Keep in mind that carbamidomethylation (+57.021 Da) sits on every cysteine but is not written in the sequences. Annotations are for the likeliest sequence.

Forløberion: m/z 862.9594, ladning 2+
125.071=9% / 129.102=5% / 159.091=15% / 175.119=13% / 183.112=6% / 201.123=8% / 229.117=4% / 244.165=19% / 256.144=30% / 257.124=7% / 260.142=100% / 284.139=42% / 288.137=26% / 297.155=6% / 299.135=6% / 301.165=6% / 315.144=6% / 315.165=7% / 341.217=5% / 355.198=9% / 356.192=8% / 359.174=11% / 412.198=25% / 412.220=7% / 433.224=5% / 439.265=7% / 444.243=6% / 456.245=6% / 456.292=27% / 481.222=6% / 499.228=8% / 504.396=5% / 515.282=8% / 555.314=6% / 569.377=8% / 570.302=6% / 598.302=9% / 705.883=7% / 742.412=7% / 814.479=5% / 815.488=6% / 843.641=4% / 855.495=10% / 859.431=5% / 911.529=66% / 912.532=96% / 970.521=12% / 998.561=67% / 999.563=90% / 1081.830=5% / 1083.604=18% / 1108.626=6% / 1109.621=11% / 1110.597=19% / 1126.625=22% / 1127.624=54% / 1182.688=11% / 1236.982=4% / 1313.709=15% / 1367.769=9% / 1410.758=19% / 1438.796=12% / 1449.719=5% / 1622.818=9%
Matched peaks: 175.119 is y1 | 456.292 is y4 | 569.377 is y5 | 814.479 is y8 | 911.529 is y9 | 998.561 is y10 | 1126.625 is y11 | 201.123 is b2 | 315.165 is b3 | 412.220 is b4 | 598.302 is b5 | 439.265 is y4-NH3 | 1108.626 is y11-H2O | 183.112 is b2-H2O | 297.155 is b3-H2O | 570.302 is a5 | 299.135 is internal SNP | 412.198 is internal PWQ | 456.245 is internal PSGTL | 499.228 is internal PWQS | 159.091 is W immonium | 815.488 is y8 M+1 | 912.532 is y9 M+1 | 999.563 is y10 M+1 | 1109.621 is y11-H2O M+1 | 1127.624 is y11 M+1
Potential peptides:
* ISNPWQSPSGTLPALR picked at isotope +1, 0.90
Elemental formula: C77H122N22O23 | Calculated monoisotopic mass: 1722.9053 Da | Explained intensity: 54% | Source protein: Metaxin-1 (MTX1, Q13505) | Taxon: Homo sapiens | Neutral mass: 1723.904 Da (M+1 peak)

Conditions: Sample from Homo sapiens. The enzyme used for digestion was trypsin. The technique used to fragment the peptides was HCD.